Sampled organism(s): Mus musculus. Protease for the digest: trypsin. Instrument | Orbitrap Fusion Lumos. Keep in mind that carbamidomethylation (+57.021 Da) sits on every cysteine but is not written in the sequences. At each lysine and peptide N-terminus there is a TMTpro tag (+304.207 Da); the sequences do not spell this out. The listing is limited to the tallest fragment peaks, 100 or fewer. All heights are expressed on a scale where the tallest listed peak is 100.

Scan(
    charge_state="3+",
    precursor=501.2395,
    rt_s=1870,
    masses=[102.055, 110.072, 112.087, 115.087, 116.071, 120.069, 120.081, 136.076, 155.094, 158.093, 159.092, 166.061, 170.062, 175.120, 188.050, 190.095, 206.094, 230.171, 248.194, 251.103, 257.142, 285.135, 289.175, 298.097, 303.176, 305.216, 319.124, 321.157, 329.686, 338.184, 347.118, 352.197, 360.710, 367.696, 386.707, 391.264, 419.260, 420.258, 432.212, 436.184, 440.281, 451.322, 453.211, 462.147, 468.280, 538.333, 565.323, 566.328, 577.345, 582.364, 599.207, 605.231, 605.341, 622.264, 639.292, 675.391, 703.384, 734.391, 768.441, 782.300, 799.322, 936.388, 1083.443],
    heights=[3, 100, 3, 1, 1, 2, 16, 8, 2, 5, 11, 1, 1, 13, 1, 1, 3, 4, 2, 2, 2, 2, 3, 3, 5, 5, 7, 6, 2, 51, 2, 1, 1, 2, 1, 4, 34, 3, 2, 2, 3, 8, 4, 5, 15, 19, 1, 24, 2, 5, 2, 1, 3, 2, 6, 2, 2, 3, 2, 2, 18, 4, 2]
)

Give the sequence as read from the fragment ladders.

The precursor at m/z 501.2395, charge 3+, has a neutral mass of 1500.697 Da.

Series: y; read from: C-terminus; start: water plus a proton (19.018):
y1 175.120: +156.102 = R
y2 338.184: +163.064 = Y
y3 453.211: +115.027 = D
y4 639.292: +186.081 = W
y5 799.322: +160.030 = C(+57.02)
y6 936.388: +137.066 = H
y7 1083.443: +147.055 = F
What is left from the last y ion to MH+: 418.26 = N with the terminal +304.21

Reading the b ions from the N-terminus, with a proton (1.007) as the start:
b1 419.260: +418.253 = N with the terminal +304.21
b2 566.328: +147.068 = F
b3 703.384: +137.056 = H

Spectrum assigned to NFHCWDYR (calc. 1500.689 Da).

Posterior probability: 99%
Peak assignments: 110.072 imm H | 112.087 imm R-NH3 | 120.081 imm F | 136.076 imm Y | 158.093 y(1)-NH3 | 159.092 imm W | 175.120 y(1) | 257.142 int FH-CO | 285.135 int FH | 298.097 int HC | 305.216 whole tag | 319.124 int CW-CO | 321.157 y(2)-NH3 | 338.184 y(2) | 347.118 int CW | 352.197 b(3)++ | 391.264 a(1) | 419.260 b(1) | 432.212 b(4)++ | 436.184 y(3)-NH3 | 453.211 y(3) | 462.147 int CWD | 538.333 a(2) | 566.328 b(2) | 599.207 int HCWD | 622.264 y(4)-NH3 | 639.292 y(4) | 675.391 a(3) | 703.384 b(3) | 782.300 y(5)-NH3 | 799.322 y(5) | 936.388 y(6) | 1083.443 y(7)